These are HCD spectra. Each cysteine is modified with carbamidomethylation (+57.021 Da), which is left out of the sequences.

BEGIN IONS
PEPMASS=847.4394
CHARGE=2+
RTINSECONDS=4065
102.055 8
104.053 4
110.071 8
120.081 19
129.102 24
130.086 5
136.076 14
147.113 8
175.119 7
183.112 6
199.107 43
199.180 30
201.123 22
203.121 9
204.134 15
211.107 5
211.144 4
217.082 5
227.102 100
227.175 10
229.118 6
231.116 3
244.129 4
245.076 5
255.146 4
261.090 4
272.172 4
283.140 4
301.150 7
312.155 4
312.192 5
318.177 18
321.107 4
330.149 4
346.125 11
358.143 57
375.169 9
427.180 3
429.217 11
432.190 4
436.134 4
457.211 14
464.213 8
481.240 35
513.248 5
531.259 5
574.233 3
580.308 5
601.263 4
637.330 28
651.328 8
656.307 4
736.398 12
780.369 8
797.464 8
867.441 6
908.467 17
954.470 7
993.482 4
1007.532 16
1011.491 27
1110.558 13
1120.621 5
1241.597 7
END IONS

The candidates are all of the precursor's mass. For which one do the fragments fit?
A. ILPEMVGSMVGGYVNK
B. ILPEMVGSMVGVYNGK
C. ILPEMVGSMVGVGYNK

Option B. How many b and y ions match? 10 for A, 13 for B and 11 for C.

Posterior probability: 99%
Assignments: 102.06 immonium E | 104.05 immonium M | 129.10 y1-H2O+ | 130.09 y1-NH3+ | 136.08 immonium Y | 147.11 y1+ | 199.18 a2+ | 204.13 y2+ | 227.18 b2+ | 244.13 VGS internal | 301.15 y3-NH3+ | 318.18 y3+ | 358.14 PEM internal | 375.17 MVGS internal | 457.21 PEMV internal | 464.21 y4-NH3+ | 481.24 y4+ | 580.31 y5+ | 601.26 PEMVGS internal | 637.33 y6+ | 736.40 y7+ | 867.44 y8+ | 954.47 y9+ | 993.48 y10-H2O+ | 1011.49 y10+ | 1110.56 y11+ | 1241.60 y12+